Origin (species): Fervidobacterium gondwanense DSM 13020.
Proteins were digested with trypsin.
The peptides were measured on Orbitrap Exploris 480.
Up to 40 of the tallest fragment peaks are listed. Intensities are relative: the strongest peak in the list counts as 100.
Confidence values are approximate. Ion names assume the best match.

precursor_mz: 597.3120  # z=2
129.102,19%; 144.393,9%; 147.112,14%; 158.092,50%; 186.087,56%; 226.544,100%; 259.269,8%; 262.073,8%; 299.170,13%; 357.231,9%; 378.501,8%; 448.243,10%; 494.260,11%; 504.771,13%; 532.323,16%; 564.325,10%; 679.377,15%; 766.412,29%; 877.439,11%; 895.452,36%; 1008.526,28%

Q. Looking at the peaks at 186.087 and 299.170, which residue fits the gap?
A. The gap is 113.083, which matches leucine or isoleucine (L/I), residue mass 113.084.

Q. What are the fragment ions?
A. 186.087 = b2, 158.092 = a2, 895.452 = y8, 766.412 = y7, 1008.526 = y9, 129.102 = y1-H2O, 679.377 = y6, 147.112 = y1, 504.771 = y9++, 299.170 = b3, 494.260 = y4, 877.439 = y8-H2O

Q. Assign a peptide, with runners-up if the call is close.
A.
#1 NALESGKAFEK, 0.99

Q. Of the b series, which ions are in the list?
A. b2 and b3.

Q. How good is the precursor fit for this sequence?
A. Compared with the calculated m/z (597.3117), the error amounts to +0.5 ppm.